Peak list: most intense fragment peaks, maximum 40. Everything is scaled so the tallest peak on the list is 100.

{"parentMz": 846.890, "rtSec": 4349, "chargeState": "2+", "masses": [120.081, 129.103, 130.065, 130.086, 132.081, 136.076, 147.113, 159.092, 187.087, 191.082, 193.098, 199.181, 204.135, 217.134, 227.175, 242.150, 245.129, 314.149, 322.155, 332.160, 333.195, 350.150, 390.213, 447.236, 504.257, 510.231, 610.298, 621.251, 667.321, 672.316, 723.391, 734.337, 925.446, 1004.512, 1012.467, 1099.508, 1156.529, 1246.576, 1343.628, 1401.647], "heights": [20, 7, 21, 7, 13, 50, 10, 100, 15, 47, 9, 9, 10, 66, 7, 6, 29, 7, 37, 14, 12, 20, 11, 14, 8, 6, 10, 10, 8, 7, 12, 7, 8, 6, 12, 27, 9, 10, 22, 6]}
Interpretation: YWPFSSSDLYNWK, probability 99%
Modifications: none | Elemental formula: C83H105N17O22 | Theoretical neutral mass: 1691.7620 Da | Bonds covered: 9 of 12 | Peptide ends: one end was not made by the enzyme | Order not shown by the fragments: Y1-W2, S7-L9
Explained peaks:
147.113: y1
333.195: y2
447.236: y3
610.298: y4
925.446: y7
1012.467: y8
1099.508: y9
1246.576: y10
1343.628: y11
672.316: y11^2+
350.150: b2
129.103: y1-H2O
130.086: y1-NH3
322.155: a2
217.134: internal PF-CO
245.129: internal PF
314.149: internal PFS-H2O
332.160: internal PFS
621.251: internal PFSSSD
120.081: imm(F)
136.076: imm(Y)
159.092: imm(W)

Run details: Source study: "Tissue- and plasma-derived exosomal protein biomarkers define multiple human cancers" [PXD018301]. Species in the dataset: Homo sapiens and Mus musculus. Proteins were cut into peptides with trypsin. The technique used to fragment the peptides was HCD.